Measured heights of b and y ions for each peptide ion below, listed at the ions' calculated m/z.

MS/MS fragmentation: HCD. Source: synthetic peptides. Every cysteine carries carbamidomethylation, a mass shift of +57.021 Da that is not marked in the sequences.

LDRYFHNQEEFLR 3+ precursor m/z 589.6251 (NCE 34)
{175.119, 57} "y1"
{229.118, 5} "b2"
{288.203, 22} "y2"
{385.219, 19} "b3"
{416.709, 100} "b6 2+"
{435.271, 49} "y3"
{468.233, 3} "y7 2+"
{473.730, 100} "b7 2+"
{536.762, 22} "y8 2+"
{537.759, 43} "b8 2+"
{548.283, 19} "b4"
{564.314, 76} "y4"
{602.281, 16} "b9 2+"
{610.296, 3} "y9 2+"
{666.802, 30} "b10 2+"
{691.828, 5} "y10 2+"
{693.357, 95} "y5"
{695.351, 92} "b5"
{740.336, 11} "b11 2+"
{769.879, 8} "y11 2+"
{821.415, 68} "y6"
{827.392, 19} "y12 2+"
{832.410, 54} "b6"
{935.458, 81} "y7"
{946.453, 24} "b7"
{1072.517, 3} "y8"

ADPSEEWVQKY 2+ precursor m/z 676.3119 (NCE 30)
{182.081, 6} "y1"
{187.071, 16} "b2"
{310.176, 32} "y2"
{438.235, 12} "y3"
{500.199, 2} "b5"
{537.303, 9} "y4"
{583.280, 100} "y9 2+"
{723.382, 10} "y5"
{815.321, 3} "b7"
{852.425, 9} "y6"
{914.389, 4} "b8"
{981.468, 10} "y7"
{1068.500, 14} "y8"
{1165.552, 15} "y9"

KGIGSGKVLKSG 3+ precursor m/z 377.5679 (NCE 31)
{163.071, 88} "y2"
{186.124, 94} "b2"
{252.163, 12} "y5 2+"
{291.166, 100} "y3"
{299.208, 18} "b3"
{316.211, 12} "y6 2+"
{356.229, 24} "b4"
{404.250, 82} "y4"
{416.748, 35} "y9 2+"
{443.261, 18} "b5"
{473.290, 24} "y10 2+"
{500.283, 41} "b6"
{501.801, 94} "y11 2+"
{503.319, 71} "y5"
{628.378, 41} "b7"
{688.435, 12} "y7"
{775.467, 12} "y8"
{832.489, 71} "y9"
{840.530, 12} "b9"

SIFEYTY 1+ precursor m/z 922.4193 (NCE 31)
{182.081, 23} "y1"
{201.123, 94} "b2"
{283.129, 47} "y2"
{348.192, 100} "b3"
{446.192, 10} "y3"
{477.234, 59} "b4"
{640.298, 5} "b5"
{741.345, 5} "b6"